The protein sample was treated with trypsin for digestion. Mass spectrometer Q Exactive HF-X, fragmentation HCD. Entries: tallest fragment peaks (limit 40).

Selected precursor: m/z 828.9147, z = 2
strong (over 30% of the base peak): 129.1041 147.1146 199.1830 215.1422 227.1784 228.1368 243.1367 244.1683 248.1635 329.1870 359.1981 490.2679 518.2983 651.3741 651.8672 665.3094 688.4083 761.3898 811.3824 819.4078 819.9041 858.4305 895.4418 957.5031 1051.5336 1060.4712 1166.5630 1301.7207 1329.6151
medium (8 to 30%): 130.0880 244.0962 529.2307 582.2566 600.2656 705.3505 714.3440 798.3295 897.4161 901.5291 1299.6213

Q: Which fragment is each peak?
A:
y1 +K: 147.1146
y2 +P: 244.1683
y3 +D: 359.1981
y7: 858.4305
y8 +V: 957.5031
b2 +IE: 243.1367
y1-H2O: 129.1041
y1-NH3: 130.0880
a2: 215.1422
parent-H2O++: 819.9041

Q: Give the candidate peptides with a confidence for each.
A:
#1 IEDENVVQEEIDPK: 98%
Another precursor seems to contribute: RFSEFLDGVDNQTK (2+), giving y2 248.1635, y4 490.2679, y7 761.3898, b7 895.4418, b9 1051.5336, b10 1166.5630